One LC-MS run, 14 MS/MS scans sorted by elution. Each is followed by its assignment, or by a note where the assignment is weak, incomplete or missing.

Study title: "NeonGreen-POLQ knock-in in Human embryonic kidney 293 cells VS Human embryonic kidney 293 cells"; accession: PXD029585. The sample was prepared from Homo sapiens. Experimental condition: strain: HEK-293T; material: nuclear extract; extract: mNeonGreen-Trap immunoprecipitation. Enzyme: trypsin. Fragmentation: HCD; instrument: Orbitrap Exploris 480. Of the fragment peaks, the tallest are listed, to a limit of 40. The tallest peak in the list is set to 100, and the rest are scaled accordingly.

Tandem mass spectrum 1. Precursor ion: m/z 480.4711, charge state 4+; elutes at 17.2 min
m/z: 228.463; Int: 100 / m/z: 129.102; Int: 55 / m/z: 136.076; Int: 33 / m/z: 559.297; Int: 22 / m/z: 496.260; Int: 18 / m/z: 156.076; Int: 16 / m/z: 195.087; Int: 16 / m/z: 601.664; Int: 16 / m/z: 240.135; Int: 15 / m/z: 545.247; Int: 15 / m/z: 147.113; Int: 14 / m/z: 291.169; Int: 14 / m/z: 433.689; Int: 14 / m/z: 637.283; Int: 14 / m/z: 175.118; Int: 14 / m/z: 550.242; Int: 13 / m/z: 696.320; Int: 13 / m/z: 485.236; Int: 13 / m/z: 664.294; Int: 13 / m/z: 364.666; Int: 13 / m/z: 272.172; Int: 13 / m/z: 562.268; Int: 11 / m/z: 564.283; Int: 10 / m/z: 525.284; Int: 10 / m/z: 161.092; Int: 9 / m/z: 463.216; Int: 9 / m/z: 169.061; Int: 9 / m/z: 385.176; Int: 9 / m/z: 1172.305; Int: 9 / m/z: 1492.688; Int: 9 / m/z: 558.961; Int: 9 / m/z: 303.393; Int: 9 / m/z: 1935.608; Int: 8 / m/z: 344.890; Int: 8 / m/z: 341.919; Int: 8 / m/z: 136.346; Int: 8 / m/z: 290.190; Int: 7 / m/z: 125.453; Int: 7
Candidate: unassigned

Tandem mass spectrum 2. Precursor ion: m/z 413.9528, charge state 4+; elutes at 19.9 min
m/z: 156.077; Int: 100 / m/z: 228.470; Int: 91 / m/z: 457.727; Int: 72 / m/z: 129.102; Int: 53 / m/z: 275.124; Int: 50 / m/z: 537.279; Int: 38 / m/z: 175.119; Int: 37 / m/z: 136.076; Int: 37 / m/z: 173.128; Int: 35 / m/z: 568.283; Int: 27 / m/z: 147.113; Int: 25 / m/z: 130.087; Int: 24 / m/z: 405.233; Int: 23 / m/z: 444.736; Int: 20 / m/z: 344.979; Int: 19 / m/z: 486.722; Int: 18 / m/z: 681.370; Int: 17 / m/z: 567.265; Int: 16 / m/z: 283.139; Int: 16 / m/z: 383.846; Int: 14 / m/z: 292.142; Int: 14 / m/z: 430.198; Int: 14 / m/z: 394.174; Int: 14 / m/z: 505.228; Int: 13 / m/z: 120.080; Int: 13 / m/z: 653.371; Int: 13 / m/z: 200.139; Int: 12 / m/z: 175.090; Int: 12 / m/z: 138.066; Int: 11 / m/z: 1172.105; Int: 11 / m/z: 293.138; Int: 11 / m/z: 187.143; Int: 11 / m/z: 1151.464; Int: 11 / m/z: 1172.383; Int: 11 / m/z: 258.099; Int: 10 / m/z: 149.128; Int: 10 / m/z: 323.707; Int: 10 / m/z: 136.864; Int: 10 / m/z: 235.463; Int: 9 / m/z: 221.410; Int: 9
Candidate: no confident match

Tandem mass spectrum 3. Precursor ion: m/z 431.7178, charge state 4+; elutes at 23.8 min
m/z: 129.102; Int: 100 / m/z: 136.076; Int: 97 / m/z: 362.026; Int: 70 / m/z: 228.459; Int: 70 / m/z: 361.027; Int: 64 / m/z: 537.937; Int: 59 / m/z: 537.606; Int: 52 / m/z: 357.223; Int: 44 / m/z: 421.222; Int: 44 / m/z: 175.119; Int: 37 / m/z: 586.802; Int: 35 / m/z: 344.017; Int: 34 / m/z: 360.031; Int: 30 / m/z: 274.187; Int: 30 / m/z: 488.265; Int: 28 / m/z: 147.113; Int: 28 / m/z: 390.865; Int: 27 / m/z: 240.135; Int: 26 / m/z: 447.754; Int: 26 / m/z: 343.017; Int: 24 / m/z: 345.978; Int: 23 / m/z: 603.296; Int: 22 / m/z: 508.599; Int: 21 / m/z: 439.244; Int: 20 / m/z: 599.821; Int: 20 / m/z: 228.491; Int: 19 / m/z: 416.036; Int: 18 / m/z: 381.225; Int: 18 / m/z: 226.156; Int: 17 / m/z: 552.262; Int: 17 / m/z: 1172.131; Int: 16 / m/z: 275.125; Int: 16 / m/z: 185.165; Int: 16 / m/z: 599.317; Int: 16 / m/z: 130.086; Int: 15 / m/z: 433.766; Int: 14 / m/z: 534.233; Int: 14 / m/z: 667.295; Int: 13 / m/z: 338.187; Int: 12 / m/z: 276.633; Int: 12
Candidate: KEKPKPDAYDMM(+15.99)VR, 85%
Monoisotopic mass: 1722.8433 Da
Bonds covered: 6 of 13
Organism: Homo sapiens
Assignments:
m/z: 129.102; Int: 100 n/a / m/z: 136.076; Int: 97 Y immonium / m/z: 362.026; Int: 70 n/a / m/z: 228.459; Int: 70 n/a / m/z: 361.027; Int: 64 n/a / m/z: 537.937; Int: 59 n/a / m/z: 537.606; Int: 52 n/a / m/z: 357.223; Int: 44 y3-CH4SO / m/z: 421.222; Int: 44 y3 / m/z: 175.119; Int: 37 y1 / m/z: 586.802; Int: 35 b10^2+ / m/z: 344.017; Int: 34 n/a / m/z: 360.031; Int: 30 n/a / m/z: 274.187; Int: 30 y2 / m/z: 488.265; Int: 28 y4-CH4SO / m/z: 147.113; Int: 28 n/a / m/z: 390.865; Int: 27 n/a / m/z: 240.135; Int: 26 b2-H2O / m/z: 447.754; Int: 26 b8^2+ / m/z: 343.017; Int: 24 n/a / m/z: 345.978; Int: 23 n/a / m/z: 603.296; Int: 22 y5-CH4SO / m/z: 508.599; Int: 21 n/a / m/z: 439.244; Int: 20 b8-NH3^2+ / m/z: 599.821; Int: 20 n/a / m/z: 228.491; Int: 19 n/a / m/z: 416.036; Int: 18 n/a / m/z: 381.225; Int: 18 n/a / m/z: 226.156; Int: 17 n/a / m/z: 552.262; Int: 17 y4 / m/z: 1172.131; Int: 16 n/a / m/z: 275.125; Int: 16 n/a / m/z: 185.165; Int: 16 n/a / m/z: 599.317; Int: 16 n/a / m/z: 130.086; Int: 15 n/a / m/z: 433.766; Int: 14 n/a / m/z: 534.233; Int: 14 n/a / m/z: 667.295; Int: 13 y5 / m/z: 338.187; Int: 12 n/a / m/z: 276.633; Int: 12 y4^2+

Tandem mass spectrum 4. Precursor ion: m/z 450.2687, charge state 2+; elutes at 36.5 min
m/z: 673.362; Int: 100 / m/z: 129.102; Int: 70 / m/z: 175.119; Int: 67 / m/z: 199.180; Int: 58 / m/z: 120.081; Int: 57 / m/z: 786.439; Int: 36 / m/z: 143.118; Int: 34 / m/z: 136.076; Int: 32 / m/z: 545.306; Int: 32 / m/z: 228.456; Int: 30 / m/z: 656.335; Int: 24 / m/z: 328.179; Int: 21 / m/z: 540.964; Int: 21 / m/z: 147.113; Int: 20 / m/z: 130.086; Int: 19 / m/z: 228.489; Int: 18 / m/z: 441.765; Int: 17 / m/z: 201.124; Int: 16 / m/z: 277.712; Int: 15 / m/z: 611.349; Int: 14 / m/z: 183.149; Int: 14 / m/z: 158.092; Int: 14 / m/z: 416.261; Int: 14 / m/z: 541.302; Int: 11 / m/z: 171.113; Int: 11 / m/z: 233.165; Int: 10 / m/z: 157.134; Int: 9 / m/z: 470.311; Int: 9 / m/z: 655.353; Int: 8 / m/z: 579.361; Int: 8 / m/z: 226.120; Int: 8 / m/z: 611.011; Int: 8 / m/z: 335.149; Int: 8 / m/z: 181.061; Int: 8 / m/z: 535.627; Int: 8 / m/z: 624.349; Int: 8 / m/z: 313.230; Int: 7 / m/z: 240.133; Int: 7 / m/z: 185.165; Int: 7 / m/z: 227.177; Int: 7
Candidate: LLQEQLR, 75%; else LIQEQLR, 15%
The sequence fits with Ile and with Leu.
Assignments under the best match:
m/z: 673.362; Int: 100 y5 / m/z: 129.102; Int: 70 n/a / m/z: 175.119; Int: 67 y1 / m/z: 199.180; Int: 58 a2 / m/z: 120.081; Int: 57 n/a / m/z: 786.439; Int: 36 y6 / m/z: 143.118; Int: 34 n/a / m/z: 136.076; Int: 32 n/a / m/z: 545.306; Int: 32 y4 / m/z: 228.456; Int: 30 n/a / m/z: 656.335; Int: 24 y5-NH3 / m/z: 328.179; Int: 21 y5-H2O^2+ / m/z: 540.964; Int: 21 n/a / m/z: 147.113; Int: 20 n/a / m/z: 130.086; Int: 19 n/a / m/z: 228.489; Int: 18 n/a / m/z: 441.765; Int: 17 n/a / m/z: 201.124; Int: 16 n/a / m/z: 277.712; Int: 15 n/a / m/z: 611.349; Int: 14 n/a / m/z: 183.149; Int: 14 n/a / m/z: 158.092; Int: 14 y1-NH3 / m/z: 416.261; Int: 14 y3 / m/z: 541.302; Int: 11 n/a / m/z: 171.113; Int: 11 n/a / m/z: 233.165; Int: 10 n/a / m/z: 157.134; Int: 9 n/a / m/z: 470.311; Int: 9 n/a / m/z: 655.353; Int: 8 y5-H2O / m/z: 579.361; Int: 8 n/a / m/z: 226.120; Int: 8 n/a / m/z: 611.011; Int: 8 n/a / m/z: 335.149; Int: 8 n/a / m/z: 181.061; Int: 8 n/a / m/z: 535.627; Int: 8 n/a / m/z: 624.349; Int: 8 n/a / m/z: 313.230; Int: 7 n/a / m/z: 240.133; Int: 7 n/a / m/z: 185.165; Int: 7 n/a / m/z: 227.177; Int: 7 b2

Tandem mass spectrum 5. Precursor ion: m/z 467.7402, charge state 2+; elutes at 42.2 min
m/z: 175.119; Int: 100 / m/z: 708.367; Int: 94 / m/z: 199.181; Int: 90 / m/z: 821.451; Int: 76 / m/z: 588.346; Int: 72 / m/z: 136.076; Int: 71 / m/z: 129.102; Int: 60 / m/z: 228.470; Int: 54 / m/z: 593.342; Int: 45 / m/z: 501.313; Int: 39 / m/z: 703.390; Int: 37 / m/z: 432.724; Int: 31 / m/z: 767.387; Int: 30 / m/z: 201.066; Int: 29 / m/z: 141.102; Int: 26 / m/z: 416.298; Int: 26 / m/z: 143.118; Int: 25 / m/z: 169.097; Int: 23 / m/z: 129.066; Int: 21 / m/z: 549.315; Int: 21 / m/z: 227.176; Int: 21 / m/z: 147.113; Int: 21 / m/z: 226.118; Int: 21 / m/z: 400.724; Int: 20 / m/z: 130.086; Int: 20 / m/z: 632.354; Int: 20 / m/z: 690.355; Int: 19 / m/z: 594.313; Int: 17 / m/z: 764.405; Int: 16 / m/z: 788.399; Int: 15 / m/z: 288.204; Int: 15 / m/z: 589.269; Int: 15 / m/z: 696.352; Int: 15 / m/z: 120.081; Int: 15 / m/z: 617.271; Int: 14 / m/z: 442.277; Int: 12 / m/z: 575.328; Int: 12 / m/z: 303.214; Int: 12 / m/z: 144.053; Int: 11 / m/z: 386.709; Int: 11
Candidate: no confident match

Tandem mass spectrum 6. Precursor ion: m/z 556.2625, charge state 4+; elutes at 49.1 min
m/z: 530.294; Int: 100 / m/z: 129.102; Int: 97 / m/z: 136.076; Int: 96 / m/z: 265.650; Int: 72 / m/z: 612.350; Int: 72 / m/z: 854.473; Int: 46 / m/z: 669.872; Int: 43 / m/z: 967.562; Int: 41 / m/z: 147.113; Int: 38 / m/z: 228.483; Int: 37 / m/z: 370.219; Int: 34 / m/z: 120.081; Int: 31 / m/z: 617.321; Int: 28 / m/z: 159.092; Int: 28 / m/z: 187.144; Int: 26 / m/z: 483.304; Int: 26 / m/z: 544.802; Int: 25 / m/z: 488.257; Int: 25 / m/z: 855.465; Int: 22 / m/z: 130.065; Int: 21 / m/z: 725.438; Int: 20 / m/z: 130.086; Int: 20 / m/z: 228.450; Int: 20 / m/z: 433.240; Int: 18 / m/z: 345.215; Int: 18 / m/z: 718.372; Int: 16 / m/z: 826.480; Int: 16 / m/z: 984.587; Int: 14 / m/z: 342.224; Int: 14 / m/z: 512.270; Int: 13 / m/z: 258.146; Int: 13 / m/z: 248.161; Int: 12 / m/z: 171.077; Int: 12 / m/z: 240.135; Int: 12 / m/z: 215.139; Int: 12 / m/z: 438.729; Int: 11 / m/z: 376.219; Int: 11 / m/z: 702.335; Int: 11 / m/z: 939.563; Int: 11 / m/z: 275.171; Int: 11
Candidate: unassigned
Seems to contain ions of: RNVLELEIKQDYTSPGTQK (4+), giving 147.113 -> y1, 275.171 -> y2, 370.219 -> b3, 376.219 -> y3, 433.240 -> y4, 483.304 -> b4, 530.294 -> y5, 612.350 -> b5, 617.321 -> y6, 718.372 -> y7, 854.473 -> b7, 967.562 -> b8

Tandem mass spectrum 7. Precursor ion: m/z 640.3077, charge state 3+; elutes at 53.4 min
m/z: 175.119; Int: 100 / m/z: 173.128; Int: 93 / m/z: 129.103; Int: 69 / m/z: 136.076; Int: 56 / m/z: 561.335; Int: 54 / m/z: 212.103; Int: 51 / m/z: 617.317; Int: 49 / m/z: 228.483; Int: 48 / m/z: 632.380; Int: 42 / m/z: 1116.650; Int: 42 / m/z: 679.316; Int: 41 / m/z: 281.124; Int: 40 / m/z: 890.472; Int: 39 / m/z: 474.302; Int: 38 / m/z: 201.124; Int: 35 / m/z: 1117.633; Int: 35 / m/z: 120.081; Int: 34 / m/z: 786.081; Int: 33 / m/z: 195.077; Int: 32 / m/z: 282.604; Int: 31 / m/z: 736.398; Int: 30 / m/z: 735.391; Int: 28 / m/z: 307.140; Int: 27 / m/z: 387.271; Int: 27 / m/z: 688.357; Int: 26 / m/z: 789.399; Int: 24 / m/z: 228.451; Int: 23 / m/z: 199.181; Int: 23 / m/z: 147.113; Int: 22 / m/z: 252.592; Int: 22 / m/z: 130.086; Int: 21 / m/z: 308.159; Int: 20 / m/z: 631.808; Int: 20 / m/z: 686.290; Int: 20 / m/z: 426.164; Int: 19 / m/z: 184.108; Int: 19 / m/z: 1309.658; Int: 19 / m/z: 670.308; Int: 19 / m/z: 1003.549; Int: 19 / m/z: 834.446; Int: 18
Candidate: no confident match

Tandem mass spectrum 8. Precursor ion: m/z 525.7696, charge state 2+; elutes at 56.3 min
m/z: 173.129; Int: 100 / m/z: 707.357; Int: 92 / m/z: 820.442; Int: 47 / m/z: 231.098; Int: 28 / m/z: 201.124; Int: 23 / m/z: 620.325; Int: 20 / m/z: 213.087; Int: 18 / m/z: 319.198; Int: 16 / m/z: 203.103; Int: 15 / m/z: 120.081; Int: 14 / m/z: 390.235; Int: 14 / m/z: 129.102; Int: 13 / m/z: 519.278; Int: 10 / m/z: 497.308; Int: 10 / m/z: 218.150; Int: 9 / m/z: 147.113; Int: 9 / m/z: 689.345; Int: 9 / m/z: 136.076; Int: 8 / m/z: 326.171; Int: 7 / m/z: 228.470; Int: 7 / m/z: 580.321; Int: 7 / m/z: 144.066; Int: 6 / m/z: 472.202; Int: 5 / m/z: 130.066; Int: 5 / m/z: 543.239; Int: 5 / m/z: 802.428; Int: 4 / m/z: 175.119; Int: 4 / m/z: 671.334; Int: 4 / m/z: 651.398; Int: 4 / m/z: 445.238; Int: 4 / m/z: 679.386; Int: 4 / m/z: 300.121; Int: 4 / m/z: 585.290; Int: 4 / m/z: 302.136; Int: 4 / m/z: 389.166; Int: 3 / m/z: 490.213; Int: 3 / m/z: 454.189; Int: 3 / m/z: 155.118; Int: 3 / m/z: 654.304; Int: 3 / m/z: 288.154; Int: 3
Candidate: TEISEKESK, 85%
Monoisotopic mass: 1049.5241 Da
Bonds covered: 4 of 8
Organism: Homo sapiens
Assignments:
m/z: 173.129; Int: 100 IS-CO internal / m/z: 707.357; Int: 92 y6 / m/z: 820.442; Int: 47 y7 / m/z: 231.098; Int: 28 b2 / m/z: 201.124; Int: 23 IS internal / m/z: 620.325; Int: 20 y5 / m/z: 213.087; Int: 18 b2-H2O / m/z: 319.198; Int: 16 n/a / m/z: 203.103; Int: 15 a2 / m/z: 120.081; Int: 14 n/a / m/z: 390.235; Int: 14 n/a / m/z: 129.102; Int: 13 y1-H2O / m/z: 519.278; Int: 10 n/a / m/z: 497.308; Int: 10 n/a / m/z: 218.150; Int: 9 n/a / m/z: 147.113; Int: 9 y1 / m/z: 689.345; Int: 9 y6-H2O / m/z: 136.076; Int: 8 n/a / m/z: 326.171; Int: 7 b3-H2O / m/z: 228.470; Int: 7 n/a / m/z: 580.321; Int: 7 n/a / m/z: 144.066; Int: 6 n/a / m/z: 472.202; Int: 5 n/a / m/z: 130.066; Int: 5 n/a / m/z: 543.239; Int: 5 n/a / m/z: 802.428; Int: 4 y7-H2O / m/z: 175.119; Int: 4 n/a / m/z: 671.334; Int: 4 n/a / m/z: 651.398; Int: 4 n/a / m/z: 445.238; Int: 4 n/a / m/z: 679.386; Int: 4 n/a / m/z: 300.121; Int: 4 n/a / m/z: 585.290; Int: 4 n/a / m/z: 302.136; Int: 4 n/a / m/z: 389.166; Int: 3 n/a / m/z: 490.213; Int: 3 n/a / m/z: 454.189; Int: 3 n/a / m/z: 155.118; Int: 3 n/a / m/z: 654.304; Int: 3 n/a / m/z: 288.154; Int: 3 n/a

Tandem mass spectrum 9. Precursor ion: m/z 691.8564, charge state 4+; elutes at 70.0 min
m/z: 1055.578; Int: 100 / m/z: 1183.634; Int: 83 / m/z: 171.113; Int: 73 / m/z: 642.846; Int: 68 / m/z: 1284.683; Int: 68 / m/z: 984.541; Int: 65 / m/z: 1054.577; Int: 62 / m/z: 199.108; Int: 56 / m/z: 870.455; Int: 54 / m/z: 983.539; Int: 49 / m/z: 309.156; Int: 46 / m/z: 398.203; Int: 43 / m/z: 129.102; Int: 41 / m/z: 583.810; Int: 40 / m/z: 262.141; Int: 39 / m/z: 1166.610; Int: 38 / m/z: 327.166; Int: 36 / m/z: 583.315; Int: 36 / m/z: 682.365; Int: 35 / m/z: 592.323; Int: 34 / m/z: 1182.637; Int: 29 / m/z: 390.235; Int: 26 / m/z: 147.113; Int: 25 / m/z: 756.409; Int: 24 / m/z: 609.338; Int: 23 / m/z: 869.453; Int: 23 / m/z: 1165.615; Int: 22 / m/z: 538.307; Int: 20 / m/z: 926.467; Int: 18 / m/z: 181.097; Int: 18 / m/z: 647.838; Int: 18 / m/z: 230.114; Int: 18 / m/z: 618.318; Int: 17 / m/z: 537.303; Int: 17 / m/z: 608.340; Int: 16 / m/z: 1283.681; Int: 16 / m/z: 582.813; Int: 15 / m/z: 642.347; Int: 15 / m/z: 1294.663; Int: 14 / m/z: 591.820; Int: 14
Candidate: unidentified

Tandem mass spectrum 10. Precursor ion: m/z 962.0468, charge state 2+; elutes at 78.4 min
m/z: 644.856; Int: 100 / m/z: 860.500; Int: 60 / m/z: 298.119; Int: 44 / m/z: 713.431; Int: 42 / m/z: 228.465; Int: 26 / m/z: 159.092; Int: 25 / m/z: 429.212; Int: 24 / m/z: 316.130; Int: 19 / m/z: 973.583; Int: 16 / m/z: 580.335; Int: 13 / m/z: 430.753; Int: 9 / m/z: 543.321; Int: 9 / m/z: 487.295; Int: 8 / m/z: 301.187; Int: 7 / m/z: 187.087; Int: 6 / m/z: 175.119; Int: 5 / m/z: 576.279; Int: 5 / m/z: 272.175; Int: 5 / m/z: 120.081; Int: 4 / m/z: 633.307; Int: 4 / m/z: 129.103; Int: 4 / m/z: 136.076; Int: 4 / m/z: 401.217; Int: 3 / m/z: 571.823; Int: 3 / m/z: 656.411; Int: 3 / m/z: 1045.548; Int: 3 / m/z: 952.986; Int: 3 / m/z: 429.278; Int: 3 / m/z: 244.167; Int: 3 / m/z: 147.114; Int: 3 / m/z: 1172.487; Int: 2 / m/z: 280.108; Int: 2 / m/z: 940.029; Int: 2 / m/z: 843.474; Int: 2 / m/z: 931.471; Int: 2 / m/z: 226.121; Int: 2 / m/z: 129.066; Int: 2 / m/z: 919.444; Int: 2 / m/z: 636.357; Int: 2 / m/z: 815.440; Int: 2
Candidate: no confident match

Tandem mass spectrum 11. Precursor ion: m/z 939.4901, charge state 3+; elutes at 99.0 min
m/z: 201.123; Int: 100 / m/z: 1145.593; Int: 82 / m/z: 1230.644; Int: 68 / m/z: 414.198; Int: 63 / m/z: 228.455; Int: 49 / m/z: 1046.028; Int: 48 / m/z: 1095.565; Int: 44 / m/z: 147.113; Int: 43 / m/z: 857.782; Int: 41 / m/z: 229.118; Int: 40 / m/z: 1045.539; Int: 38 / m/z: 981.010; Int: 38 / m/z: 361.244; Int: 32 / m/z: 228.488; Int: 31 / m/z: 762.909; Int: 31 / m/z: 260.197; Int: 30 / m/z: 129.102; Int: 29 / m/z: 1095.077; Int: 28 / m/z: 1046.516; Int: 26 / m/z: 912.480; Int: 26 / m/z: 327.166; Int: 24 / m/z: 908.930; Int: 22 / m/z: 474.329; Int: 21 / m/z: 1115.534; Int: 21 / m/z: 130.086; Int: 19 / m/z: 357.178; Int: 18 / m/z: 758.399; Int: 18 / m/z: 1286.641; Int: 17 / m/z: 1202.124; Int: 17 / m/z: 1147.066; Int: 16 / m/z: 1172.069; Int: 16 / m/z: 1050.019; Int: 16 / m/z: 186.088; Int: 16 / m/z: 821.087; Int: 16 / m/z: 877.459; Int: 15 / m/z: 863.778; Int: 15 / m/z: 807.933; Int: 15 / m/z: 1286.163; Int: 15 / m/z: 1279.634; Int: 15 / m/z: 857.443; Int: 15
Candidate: DLQGLTVEHAIDSFREGETMILTLK, 99%
Monoisotopic mass: 2815.4426 Da
Bonds covered: 15 of 24
Organism: Homo sapiens
Assignments:
m/z: 201.123; Int: 100 a2 / m/z: 1145.593; Int: 82 y20^2+ / m/z: 1230.644; Int: 68 y22^2+ / m/z: 414.198; Int: 63 b4 / m/z: 228.455; Int: 49 n/a / m/z: 1046.028; Int: 48 n/a / m/z: 1095.565; Int: 44 n/a / m/z: 147.113; Int: 43 y1 / m/z: 857.782; Int: 41 n/a / m/z: 229.118; Int: 40 b2 / m/z: 1045.539; Int: 38 y18^2+ / m/z: 981.010; Int: 38 y17^2+ / m/z: 361.244; Int: 32 y3 / m/z: 228.488; Int: 31 n/a / m/z: 762.909; Int: 31 y13^2+ / m/z: 260.197; Int: 30 y2 / m/z: 129.102; Int: 29 y1-H2O / m/z: 1095.077; Int: 28 y19^2+ / m/z: 1046.516; Int: 26 b10-H2O / m/z: 912.480; Int: 26 y16^2+ / m/z: 327.166; Int: 24 n/a / m/z: 908.930; Int: 22 n/a / m/z: 474.329; Int: 21 y4 / m/z: 1115.534; Int: 21 b20^2+ / m/z: 130.086; Int: 19 y1-NH3 / m/z: 357.178; Int: 18 b3 / m/z: 758.399; Int: 18 n/a / m/z: 1286.641; Int: 17 n/a / m/z: 1202.124; Int: 17 y21^2+ / m/z: 1147.066; Int: 16 n/a / m/z: 1172.069; Int: 16 b21^2+ / m/z: 1050.019; Int: 16 b19^2+ / m/z: 186.088; Int: 16 QG internal / m/z: 821.087; Int: 16 n/a / m/z: 877.459; Int: 15 n/a / m/z: 863.778; Int: 15 n/a / m/z: 807.933; Int: 15 n/a / m/z: 1286.163; Int: 15 y23-NH3^2+ / m/z: 1279.634; Int: 15 n/a / m/z: 857.443; Int: 15 n/a

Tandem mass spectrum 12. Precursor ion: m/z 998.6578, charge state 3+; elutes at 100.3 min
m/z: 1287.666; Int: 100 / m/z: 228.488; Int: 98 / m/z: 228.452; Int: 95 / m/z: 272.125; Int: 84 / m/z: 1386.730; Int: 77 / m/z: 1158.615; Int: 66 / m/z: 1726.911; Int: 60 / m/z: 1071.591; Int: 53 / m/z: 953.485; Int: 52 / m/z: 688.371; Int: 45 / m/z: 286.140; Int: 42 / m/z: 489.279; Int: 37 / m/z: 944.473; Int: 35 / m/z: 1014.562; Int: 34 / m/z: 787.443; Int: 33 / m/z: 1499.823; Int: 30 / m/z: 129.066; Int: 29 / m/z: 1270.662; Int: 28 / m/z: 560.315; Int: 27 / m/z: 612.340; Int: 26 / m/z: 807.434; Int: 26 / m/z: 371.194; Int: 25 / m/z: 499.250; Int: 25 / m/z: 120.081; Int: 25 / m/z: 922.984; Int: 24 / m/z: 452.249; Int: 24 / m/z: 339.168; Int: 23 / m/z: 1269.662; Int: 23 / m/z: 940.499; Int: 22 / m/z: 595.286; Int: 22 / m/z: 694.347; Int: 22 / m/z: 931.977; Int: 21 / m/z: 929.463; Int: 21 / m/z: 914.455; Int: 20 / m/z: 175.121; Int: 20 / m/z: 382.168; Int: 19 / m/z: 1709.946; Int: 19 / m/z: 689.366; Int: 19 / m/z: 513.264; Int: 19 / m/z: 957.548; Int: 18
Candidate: not identified

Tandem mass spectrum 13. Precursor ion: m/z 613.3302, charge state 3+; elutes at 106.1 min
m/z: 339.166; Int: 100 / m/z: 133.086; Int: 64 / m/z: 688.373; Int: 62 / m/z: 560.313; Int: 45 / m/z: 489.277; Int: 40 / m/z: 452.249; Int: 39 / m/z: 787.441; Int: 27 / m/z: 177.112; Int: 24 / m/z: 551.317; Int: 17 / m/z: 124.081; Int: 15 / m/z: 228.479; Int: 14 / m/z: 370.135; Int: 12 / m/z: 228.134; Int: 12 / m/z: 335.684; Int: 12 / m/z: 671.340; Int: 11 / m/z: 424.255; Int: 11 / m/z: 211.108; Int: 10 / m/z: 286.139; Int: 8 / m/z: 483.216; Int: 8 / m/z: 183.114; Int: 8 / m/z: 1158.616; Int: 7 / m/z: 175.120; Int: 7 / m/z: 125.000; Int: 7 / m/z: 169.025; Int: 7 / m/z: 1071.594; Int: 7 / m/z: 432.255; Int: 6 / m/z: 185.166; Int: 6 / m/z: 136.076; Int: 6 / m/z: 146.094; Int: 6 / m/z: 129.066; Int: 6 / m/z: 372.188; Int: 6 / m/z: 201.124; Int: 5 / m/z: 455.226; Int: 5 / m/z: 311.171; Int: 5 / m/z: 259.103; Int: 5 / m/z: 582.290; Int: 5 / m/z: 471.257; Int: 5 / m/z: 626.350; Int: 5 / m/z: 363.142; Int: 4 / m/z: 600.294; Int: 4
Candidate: no reliable match

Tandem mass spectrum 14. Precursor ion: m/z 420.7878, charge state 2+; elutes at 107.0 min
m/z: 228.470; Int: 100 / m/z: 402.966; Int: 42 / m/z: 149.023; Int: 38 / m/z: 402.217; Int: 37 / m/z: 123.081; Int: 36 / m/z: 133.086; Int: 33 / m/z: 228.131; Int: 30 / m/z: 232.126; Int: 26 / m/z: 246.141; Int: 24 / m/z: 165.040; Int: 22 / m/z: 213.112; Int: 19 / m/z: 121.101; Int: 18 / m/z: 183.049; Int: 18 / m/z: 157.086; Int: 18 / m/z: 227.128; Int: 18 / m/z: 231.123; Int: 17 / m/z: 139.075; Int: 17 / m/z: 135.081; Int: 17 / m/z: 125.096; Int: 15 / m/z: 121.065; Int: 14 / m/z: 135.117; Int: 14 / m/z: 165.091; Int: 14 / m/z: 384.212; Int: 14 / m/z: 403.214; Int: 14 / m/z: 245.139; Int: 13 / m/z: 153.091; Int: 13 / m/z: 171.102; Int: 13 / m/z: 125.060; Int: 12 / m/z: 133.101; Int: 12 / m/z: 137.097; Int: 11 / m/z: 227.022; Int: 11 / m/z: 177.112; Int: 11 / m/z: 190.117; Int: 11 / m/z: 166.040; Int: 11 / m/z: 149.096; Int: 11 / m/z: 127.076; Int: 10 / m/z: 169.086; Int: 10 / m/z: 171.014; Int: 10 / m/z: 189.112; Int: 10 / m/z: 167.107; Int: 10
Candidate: none found